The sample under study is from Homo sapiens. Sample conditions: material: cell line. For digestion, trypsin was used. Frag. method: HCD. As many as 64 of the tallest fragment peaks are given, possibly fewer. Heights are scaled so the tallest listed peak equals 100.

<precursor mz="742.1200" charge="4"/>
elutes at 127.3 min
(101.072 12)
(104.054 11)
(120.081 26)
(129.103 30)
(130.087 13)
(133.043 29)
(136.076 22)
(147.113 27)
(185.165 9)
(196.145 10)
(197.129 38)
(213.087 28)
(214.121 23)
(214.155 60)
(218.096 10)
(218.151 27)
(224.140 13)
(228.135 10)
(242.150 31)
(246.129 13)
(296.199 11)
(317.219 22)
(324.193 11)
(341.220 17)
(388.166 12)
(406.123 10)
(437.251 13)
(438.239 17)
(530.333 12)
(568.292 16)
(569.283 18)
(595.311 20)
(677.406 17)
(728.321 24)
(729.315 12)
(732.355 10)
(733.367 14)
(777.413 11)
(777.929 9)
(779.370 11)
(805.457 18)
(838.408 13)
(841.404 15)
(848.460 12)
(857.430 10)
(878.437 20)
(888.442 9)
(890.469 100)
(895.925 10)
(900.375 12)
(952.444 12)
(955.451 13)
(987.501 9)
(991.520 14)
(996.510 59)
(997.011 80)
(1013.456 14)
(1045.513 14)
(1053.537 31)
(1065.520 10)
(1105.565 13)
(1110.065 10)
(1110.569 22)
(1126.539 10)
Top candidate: QLVNMC[+57.0215]INPDPEKRPDVTYVYDVAK selected as M+1
Reliability: fairly high, 85%
Could also be: something else [very low, 15%]
PTMs: carbamidomethylation on C6; Bonds covered: 10 of 24; Protein: Serine/threonine-protein kinase Nek7 (NEK7, Q8TDX7); Protein positions: 269-293; Taxon: Homo sapiens; Measured neutral mass: 2964.451 Da (M+1 peak)
Fragment annotation: y1 +K 147.113, y2 +A 218.151, y3 +V 317.219, y5 +YD 595.311, y15^2+ 890.469, y17^2+ +PD 996.510, y18^2+ +N 1053.537, y19^2+ +I 1110.065, b2 +QL 242.150, b3 +V 341.220, y1-H2O 129.103, y1-NH3 130.087, y17-H2O^2+ 987.501, b2-H2O 224.140, b3-NH3 324.193, b4-H2O 437.251, b4-NH3 438.239, b5-H2O 568.292, b6-H2O 728.321, b6-NH3 729.315, b7-H2O 841.404, b8-H2O 955.451, b15-NH3^2+ 888.442, b18-H2O^2+ 1045.513, a1 101.072, a2 214.155, internal PD 213.087, internal VN 214.121, internal IN 228.135, internal C[+57.0215]IN 388.166, internal NMC[+57.0215] 406.123, immonium M 104.054, immonium C(cam) 133.043, immonium Y 136.076, y17^2+ isotope 997.011, y19^2+ isotope 1110.569